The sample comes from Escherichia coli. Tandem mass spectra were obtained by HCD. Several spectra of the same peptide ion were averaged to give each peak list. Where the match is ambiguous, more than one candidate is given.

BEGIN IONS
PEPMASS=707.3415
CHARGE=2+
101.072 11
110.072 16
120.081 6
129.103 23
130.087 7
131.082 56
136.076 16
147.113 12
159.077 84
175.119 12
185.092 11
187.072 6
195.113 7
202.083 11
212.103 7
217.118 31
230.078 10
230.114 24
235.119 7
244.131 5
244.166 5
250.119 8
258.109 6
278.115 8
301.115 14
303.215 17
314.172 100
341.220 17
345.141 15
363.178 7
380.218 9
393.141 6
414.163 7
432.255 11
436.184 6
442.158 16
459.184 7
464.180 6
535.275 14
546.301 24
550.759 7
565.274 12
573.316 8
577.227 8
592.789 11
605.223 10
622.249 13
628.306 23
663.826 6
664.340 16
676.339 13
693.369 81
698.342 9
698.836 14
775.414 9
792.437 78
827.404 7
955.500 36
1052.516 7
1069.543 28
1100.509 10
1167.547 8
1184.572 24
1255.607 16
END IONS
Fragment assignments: 120.081 is imm. F, 129.103 is y1-H2O, 130.087 is y1-NH3, 131.082 is a2, 136.076 is imm. Y, 147.113 is y1, 159.077 is b2, 187.072 is int(AD), 202.083 is int(DN-CO), 212.103 is b3-H2O, 230.078 is int(DN), 230.114 is b3, 250.119 is int(NY-CO), 258.109 is int(AAD), 278.115 is int(NY), 301.115 is int(ADN), 303.215 is y2, 345.141 is b4, 393.141 is int(DNY), 432.255 is y3, 442.158 is b5-NH3, 459.184 is b5, 464.180 is int(ADNY), 535.275 is y8(2+), 546.301 is y4, 592.789 is y9(2+), 605.223 is b6-NH3, 622.249 is b6, 628.306 is y10(2+), 663.826 is y11(2+), 676.339 is y5-NH3, 693.369 is y5, 698.342 is p-H2O(2+), 698.836 is p-NH3(2+), 775.414 is y6-NH3, 792.437 is y6, 955.500 is y7, 1052.516 is y8-NH3, 1069.543 is y8, 1167.547 is y9-NH3, 1184.572 is y9, 1255.607 is y10
Sequences that fit:
#1 SAADNYVFNERK 0.99
PTMs: none; Chemical formula: C61H92N18O21; Bond coverage: 11 of 11